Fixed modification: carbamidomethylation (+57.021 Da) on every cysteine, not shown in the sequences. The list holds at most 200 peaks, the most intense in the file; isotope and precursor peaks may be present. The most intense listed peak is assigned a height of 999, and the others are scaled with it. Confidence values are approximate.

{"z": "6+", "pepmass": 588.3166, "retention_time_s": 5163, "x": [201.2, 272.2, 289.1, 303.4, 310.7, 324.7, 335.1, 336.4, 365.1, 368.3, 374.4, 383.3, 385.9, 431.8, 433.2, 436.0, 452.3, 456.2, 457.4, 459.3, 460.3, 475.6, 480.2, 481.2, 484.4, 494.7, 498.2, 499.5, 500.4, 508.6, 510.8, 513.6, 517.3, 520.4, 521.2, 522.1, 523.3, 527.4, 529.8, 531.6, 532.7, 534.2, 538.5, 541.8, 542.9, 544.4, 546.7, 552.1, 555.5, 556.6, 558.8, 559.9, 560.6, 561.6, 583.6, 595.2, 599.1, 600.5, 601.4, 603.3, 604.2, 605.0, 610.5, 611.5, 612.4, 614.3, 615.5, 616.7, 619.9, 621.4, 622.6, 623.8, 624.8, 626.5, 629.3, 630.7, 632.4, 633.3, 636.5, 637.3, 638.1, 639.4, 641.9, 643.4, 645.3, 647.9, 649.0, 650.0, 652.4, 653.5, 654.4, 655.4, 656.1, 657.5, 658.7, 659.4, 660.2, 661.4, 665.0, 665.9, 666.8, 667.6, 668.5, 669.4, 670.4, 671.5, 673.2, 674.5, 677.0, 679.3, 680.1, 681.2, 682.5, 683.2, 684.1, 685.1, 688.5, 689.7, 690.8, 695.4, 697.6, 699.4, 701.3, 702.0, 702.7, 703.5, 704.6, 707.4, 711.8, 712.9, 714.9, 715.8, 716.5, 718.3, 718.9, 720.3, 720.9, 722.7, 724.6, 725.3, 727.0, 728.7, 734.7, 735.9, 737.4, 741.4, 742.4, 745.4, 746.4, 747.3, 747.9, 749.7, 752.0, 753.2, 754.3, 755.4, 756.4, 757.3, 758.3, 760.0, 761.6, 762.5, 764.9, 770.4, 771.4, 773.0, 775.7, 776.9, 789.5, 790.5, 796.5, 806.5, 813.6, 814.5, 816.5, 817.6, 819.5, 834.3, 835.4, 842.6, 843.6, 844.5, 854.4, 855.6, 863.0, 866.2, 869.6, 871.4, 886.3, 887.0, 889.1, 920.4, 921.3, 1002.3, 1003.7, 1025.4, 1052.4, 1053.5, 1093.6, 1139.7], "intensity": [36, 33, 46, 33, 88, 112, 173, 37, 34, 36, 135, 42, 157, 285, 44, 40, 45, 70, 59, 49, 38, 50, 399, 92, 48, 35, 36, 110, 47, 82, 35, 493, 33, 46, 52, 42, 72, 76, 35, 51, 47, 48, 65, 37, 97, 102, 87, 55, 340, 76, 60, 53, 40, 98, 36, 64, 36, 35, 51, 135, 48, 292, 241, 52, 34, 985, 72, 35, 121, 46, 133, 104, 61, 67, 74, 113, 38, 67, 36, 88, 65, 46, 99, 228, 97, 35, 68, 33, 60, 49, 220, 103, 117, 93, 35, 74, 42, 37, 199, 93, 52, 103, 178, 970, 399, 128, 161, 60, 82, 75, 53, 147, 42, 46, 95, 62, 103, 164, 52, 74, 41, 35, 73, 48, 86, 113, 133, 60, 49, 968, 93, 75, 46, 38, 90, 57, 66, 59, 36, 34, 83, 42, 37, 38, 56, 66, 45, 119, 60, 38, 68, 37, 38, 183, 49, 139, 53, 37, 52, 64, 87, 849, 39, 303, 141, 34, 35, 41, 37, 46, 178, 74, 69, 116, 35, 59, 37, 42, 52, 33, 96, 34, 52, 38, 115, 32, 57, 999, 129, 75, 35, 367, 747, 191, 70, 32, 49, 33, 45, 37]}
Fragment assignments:
  459.3 y3
  669.4 y5
  770.4 y6
  385.9 y6 2+
  684.1 y12 2+
  843.6 y15 2+
  480.2 b4
  324.7 b6 2+
  374.4 b7 2+
  431.8 b8 2+
  1025.4 b9
  513.6 b9 2+
  643.4 b11 2+
  871.4 b16 2+
  920.4 b17 2+
  614.3 b17 3+
  1002.3 b18 2+
  481.2 b4 iso1
  670.4 y5 iso1
  771.4 y6 iso1
Call: DRAHPAVDYLFGRAGNVYVGGKLQAVTPIRHF 0.99
PTMs: none
Monoisotopic mass: 3523.8589 Da
Share of listed intensity explained: 30%
Cleavages seen: 13 of 31
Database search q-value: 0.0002
Source protein: Sulfate adenylyltransferase (sua1, P78937)
Residues: 134-165
Organism: Schizosaccharomyces pombe
Measured neutral mass: 3523.856 Da
Stretches of unproven order: D1-H4, P5-A6, L10-F11, G12-N16, V19-G20, G21-V26, P28-I29, R30-F32

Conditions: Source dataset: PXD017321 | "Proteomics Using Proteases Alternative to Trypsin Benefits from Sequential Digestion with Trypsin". Material from Schizosaccharomyces pombe OY26 was analysed. Experimental condition: strain: oy26; material: whole cell lysate; extract: in-gel digest with AspN. Enzyme: Asp-N. The mass spectrometer used was LTQ Orbitrap Elite, with CID as the fragmentation method. Fragment tolerance: 0.5 m/z.